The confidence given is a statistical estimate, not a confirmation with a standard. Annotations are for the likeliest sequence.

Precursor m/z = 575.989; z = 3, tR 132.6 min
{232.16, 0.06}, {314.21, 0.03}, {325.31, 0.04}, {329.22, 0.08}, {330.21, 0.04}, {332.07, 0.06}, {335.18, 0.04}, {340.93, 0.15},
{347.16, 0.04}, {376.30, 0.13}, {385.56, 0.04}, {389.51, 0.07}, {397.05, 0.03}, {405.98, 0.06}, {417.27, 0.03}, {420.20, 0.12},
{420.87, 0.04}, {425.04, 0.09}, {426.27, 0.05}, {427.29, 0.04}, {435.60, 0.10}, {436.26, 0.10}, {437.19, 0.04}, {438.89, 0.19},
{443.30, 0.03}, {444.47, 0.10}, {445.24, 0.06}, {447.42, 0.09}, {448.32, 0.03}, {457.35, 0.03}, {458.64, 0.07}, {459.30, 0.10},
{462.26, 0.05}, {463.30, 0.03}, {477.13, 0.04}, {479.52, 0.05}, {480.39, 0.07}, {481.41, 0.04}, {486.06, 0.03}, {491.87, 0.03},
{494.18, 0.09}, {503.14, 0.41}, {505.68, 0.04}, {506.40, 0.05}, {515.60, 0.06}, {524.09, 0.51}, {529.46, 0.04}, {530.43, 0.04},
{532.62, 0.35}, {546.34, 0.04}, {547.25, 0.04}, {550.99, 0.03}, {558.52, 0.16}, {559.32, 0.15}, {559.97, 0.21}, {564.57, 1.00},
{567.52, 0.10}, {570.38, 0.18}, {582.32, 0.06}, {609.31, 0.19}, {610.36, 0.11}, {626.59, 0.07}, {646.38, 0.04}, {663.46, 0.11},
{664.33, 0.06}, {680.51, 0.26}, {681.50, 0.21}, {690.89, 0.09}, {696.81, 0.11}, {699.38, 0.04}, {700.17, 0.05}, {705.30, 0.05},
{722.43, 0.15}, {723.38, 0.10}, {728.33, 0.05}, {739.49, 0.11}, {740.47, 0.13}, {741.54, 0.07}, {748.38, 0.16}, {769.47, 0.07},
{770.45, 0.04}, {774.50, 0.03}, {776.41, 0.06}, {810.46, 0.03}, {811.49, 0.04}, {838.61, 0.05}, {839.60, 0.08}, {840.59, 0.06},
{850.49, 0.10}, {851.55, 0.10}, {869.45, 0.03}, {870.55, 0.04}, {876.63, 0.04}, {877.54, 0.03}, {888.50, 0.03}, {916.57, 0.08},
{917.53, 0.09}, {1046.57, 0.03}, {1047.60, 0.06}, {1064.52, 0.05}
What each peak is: 232.16 is y2 | 347.16 is y3 | 609.31 is y5 | 722.43 is y6 | 850.49 is y7 | 1046.57 is y9 | 524.09 is y9++ | 567.52 is y10++ | 480.39 is b2 | 680.51 is b4 | 340.93 is b4++ | 876.63 is b6 | 438.89 is b6++ | 503.14 is b7++ | 690.89 is b10++ | 748.38 is b11++ | 558.52 is y10-H2O++ | 570.38 is p-H2O+++
Top candidate: (+229.16)-LHLSPVQIFDDGR, 99%
Calculated monoisotopic mass: 1724.9413 Da
Organism: Homo sapiens
Precursor neutral mass: 1724.945 Da

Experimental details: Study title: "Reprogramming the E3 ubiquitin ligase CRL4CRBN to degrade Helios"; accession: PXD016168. Sample organism: Homo sapiens. The sample: run type: fraction series; strain: Jurkat; material: cells; health: T-cell acute lymphoblastic leukemia cell line; time: 4 hours; tmt channels: vehicle (DMSO) x3, ALV1 1 µM, ALV2 1 µM; fraction: 16. Peptides were produced with trypsin as the protease. Which instrument and fragmentation? Orbitrap Fusion Lumos and CID. Fragment masses are of low resolution, good to about 0.5 m/z.